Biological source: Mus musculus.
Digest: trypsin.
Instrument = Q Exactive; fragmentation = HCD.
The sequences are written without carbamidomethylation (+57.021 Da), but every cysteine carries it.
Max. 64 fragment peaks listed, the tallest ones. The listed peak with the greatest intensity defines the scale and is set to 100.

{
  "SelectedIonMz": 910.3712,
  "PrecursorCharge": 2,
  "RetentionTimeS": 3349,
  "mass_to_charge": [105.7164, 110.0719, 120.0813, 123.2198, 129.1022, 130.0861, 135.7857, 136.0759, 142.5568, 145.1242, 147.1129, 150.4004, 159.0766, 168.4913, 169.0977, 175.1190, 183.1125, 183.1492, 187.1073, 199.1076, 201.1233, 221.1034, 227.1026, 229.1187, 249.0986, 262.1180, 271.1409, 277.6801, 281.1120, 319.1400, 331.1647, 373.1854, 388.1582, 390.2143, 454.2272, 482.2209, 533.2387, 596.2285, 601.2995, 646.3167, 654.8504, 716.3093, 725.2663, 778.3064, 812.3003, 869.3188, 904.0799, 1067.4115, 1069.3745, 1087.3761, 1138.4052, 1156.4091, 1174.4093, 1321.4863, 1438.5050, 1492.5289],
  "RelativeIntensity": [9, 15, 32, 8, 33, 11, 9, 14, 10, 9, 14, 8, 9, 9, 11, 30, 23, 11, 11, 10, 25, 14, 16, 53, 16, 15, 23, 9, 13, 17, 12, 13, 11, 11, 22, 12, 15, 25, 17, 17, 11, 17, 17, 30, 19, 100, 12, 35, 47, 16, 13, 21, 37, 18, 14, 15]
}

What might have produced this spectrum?
- LDVGNFSW[Dioxidation]GSECCTR | 90%

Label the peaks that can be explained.
120.0813 [immonium F]; 175.1190 [y1]; 201.1233 [a2]; 229.1187 [b2]; 262.1180 [int. NF]; 271.1409 [int. VGN]; 319.1400 [int. GNF]; 482.2209 [b5-NH3]; 596.2285 [y4]; 646.3167 [b6]; 716.3093 [b7-NH3]; 725.2663 [y5]; 812.3003 [y6]; 869.3188 [y7]; 1069.3745 [y8-H2O]; 1087.3761 [y8]; 1156.4091 [y9-H2O]; 1174.4093 [y9]; 1321.4863 [y10]; 1492.5289 [y12]